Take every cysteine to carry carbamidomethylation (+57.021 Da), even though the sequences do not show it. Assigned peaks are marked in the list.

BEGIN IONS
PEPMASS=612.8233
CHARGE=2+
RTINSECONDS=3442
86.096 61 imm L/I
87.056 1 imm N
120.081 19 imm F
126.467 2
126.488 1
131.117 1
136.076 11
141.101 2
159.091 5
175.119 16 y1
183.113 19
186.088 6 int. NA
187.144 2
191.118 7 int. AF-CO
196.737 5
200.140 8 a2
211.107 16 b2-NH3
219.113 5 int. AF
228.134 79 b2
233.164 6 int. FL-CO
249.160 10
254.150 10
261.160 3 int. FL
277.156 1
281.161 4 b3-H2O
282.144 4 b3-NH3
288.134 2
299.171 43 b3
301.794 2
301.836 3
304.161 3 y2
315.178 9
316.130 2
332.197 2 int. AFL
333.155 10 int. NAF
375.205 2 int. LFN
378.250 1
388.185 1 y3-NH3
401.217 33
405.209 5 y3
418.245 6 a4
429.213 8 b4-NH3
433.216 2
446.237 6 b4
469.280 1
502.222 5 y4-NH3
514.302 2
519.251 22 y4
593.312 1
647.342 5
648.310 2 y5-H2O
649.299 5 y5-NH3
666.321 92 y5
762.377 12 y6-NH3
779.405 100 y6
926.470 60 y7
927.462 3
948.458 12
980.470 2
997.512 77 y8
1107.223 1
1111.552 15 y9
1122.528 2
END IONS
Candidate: LNAFLFNTER
Match probability: 99%
PTMs: none | Chemical formula: C56H85N15O16 | Theoretical neutral mass: 1223.6299 Da | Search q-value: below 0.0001 | Source protein: FAS1 domain-containing protein (SMACR_01367, A0A8S8ZUV7) | Organism: Sordaria macrospora | Neutral mass: 1223.632 Da

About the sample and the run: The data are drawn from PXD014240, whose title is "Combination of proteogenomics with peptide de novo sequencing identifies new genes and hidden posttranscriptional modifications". Source species: Sordaria macrospora. Sample details: strain: R19027 (wild type); genotype: wild type; genome: PRJNA391581; material: mycelium; time: 7 days; medium: BMM liquid medium; method: trypsin digestion, pH 8. Proteins were subjected to digestion with trypsin.